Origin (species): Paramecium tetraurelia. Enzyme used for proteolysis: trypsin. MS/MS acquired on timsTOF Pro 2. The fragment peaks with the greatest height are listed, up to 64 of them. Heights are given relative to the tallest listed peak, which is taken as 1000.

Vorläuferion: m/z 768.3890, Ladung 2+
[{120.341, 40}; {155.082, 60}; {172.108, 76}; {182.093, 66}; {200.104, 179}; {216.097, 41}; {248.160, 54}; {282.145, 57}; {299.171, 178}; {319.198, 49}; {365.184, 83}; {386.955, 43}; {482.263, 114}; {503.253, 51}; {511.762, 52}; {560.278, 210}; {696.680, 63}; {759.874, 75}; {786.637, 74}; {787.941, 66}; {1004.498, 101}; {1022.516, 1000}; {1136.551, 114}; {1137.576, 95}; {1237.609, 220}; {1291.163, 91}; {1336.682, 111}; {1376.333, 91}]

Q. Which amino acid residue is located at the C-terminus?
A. Lysine (K).

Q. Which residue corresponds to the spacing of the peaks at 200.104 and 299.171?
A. For a gap of 99.067, the match is valine (V), with residue mass 99.068.

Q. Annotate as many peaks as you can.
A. y2 +TK 248.16 | y3 +A 319.20 | y4 +Y 482.26 | y9 1022.52 | y9²⁺ 511.76 | y10 +N 1136.55 | y11 +T 1237.61 | y12 +V 1336.68 | b2 +QA 200.10 | b3 +V 299.17 | y9-H2O 1004.50 | y9-NH3²⁺ 503.25 | b2-H2O 182.09 | b3-NH3 282.15 | a2 172.11 | precursor-NH3²⁺ 759.87 | int(TN) 216.10

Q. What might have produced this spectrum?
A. QAVTNPENTVYATK (99%)

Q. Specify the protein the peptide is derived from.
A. Uncharacterized protein (GSPATT00026329001, A0EFB5), residues 83 to 96; the same sequence is also encoded elsewhere (other genes: 4).

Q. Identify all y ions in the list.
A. y2, y3, y4, y9, y10, y11 and y12.

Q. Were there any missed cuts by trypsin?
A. There are none.

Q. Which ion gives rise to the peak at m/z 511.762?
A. At m/z 511.762 the ion is y9²⁺, which denotes the last 9 residues (PENTVYATK), charge 2+.